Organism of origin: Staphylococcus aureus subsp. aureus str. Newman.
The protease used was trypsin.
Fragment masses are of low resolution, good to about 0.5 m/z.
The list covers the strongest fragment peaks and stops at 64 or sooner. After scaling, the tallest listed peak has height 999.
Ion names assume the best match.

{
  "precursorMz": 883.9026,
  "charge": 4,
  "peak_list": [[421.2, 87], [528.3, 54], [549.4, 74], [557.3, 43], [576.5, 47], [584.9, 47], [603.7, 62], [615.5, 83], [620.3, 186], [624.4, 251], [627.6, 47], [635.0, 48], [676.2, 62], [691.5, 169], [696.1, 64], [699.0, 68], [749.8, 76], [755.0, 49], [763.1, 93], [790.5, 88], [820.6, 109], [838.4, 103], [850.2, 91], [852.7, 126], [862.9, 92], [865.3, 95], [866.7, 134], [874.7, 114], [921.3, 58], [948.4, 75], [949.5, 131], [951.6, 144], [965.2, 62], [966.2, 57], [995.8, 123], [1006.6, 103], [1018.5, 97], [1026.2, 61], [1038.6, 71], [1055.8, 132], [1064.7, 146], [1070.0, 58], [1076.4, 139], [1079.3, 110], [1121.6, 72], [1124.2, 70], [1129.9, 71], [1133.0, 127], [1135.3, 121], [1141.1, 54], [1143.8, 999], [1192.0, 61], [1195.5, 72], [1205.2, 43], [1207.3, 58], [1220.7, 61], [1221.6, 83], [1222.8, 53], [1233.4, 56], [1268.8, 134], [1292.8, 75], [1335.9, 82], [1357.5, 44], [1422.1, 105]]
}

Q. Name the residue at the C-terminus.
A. It is lysine (K).

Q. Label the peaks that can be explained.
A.
* 421.2 = y3
* 549.4 = y4
* 620.3 = y5
* 624.4 = y12^2+
* 635.0 = b11^2+
* 691.5 = y6
* 820.6 = b14^2+ or y7
* 838.4 = b7
* 874.7 = y17-H2O^2+
* 949.5 = y8
* 951.6 = b8
* 1006.6 = y9
* 1064.7 = b9
* 1079.3 = b19^2+
* 1121.6 = b10
* 1133.0 = y21^2+
* 1143.8 = b20^2+
* 1220.7 = b22^2+
* 1268.8 = b11
* 1292.8 = b24^2+
* 1422.1 = b26^2+

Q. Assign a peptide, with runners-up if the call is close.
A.
- YKDQGFVILGFPC(cam)NQFGGQEPGSGEEAAQNC(cam)K | confident, 99%

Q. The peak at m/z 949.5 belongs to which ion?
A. Peak at m/z 949.5, assigned y8: the last 8 residues (EEAAQNCK), charge 1+.

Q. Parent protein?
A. Glutathione peroxidase homolog BsaA (bsaA, P64290), residues 52 to 83.

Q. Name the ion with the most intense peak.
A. The identity of the m/z 1143.8 peak is b20^2+: the first 20 residues (YKDQGFVILGFPCNQFGGQE), charge 2+.

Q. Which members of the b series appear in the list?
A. b7, b8, b9, b10, b11, b19, b20, b22, b24 and b26.